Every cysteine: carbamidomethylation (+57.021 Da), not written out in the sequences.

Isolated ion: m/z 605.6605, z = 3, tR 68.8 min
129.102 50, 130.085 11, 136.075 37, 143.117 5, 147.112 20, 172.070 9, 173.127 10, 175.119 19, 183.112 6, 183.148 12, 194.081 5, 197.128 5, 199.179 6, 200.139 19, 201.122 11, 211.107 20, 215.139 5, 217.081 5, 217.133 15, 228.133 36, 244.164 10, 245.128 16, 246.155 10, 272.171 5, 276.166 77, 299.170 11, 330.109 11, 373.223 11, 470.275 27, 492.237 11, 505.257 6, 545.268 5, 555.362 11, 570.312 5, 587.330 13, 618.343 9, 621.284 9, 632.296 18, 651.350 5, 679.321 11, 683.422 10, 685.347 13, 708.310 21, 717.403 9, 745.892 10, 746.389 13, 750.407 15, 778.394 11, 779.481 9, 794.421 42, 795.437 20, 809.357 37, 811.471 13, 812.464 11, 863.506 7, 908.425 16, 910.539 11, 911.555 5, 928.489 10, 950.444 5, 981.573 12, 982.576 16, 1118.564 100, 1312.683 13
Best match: VQPPFKPLVTSETDTR
Confidence: 0.99
PTMs: none | Calculated monoisotopic mass: 1813.9574 Da | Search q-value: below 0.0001 | Protein: non-specific serine/threonine protein kinase (MEDL_25752, A0A8S3S4F5) | Position in protein: 391-406 | Organism: Mytilus edulis | Precursor neutral mass: 1813.960 Da | Order not shown by the fragments: V1-Q2, P4-K6, P7-L8, T13-D14
Fragment matches: y1 +R = 175.119; y2 +T = 276.166; y4 +TD = 492.237; y5 +E = 621.284; y6 +S = 708.310; y7 +T = 809.357; y8 +V = 908.425; y10 +PL = 1118.564; y13^2 +PFK = 745.892; y14^2 +P = 794.421; b2 +VQ = 228.133; b2-NH3 = 211.107; a2 = 200.139; VT-CO internal = 173.127; VT-H2O internal = 183.112; VT internal = 201.122; SE internal = 217.081; PF-CO internal = 217.133; PF internal = 245.128; PFK internal = 373.223; PPFK internal = 470.275; y13^2 isotope = 746.389

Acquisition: The material is from Mytilus edulis. Sample conditions: material: digestive gland mitochondria; extract: phosphoprotein enrichment; treatment: normoxic control. The peptides result from digestion with trypsin. Mass spectrometer: Q Exactive.